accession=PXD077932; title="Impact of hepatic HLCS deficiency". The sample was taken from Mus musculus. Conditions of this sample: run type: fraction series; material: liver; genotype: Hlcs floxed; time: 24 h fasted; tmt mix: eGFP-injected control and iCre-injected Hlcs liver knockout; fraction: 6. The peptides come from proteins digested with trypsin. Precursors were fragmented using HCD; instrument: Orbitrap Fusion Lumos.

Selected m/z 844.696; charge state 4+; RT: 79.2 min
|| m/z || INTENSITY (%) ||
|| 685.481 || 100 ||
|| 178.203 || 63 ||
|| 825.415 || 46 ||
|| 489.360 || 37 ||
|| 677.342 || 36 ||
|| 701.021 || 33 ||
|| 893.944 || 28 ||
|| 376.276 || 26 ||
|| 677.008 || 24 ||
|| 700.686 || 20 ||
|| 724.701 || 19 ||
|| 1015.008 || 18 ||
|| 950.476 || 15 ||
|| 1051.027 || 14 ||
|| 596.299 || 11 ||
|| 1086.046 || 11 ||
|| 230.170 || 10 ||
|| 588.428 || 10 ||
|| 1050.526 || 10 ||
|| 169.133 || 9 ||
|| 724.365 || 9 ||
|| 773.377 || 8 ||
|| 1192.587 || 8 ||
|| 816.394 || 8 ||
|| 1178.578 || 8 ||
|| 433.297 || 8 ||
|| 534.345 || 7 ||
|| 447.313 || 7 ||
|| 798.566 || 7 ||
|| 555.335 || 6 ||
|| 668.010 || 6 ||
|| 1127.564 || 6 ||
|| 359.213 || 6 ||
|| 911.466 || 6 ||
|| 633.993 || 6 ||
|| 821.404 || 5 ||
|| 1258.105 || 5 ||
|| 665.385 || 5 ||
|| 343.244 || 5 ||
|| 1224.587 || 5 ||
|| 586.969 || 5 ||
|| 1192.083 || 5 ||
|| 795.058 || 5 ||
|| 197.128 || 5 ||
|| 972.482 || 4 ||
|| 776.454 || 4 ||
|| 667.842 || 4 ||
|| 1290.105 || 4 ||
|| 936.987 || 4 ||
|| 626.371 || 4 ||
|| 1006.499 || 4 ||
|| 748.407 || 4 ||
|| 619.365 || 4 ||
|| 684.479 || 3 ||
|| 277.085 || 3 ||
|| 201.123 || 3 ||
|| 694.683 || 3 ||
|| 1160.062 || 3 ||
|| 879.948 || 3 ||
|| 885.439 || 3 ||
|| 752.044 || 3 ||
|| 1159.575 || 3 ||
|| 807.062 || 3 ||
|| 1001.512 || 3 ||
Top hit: [TMT6plex]-ELFESDLDRISDHLEAAM[Oxidation]EMIPVLK[TMT6plex]
Confidence: moderate, 65%
Alternative assignments: [TMT6plex]-ELFESDLDRISDHLEAAMEM[Oxidation]IPVLK[TMT6plex], very weak, 35%
Protein's organism: Mus musculus
Explained peaks under the best match: 376.276 y1, 489.360 y2, 588.428 y3, 685.481 y4, 343.244 y4++, 798.566 y5, 359.213 b1, 619.365 b3, 748.407 b4, 1178.578 b8, 667.842 b9++, 825.415 b12++, 893.944 b13++, 596.299 b13+++, 633.993 b14+++, 1015.008 b15++, 677.008 b15+++, 1050.526 b16++, 700.686 b16+++, 1086.046 b17++, 724.365 b17+++, 773.377 b18+++, 816.394 b19+++, 885.439 b13-NH3++, 1006.499 b15-NH3++, 169.133 internal PV-CO, 197.128 internal PV, 201.123 internal IS, 277.085 internal M[Oxidation]E, 230.170 whole tag, 677.342 b15+++ isotope, 701.021 b16+++ isotope, 724.701 b17+++ isotope, 1051.027 b16++ isotope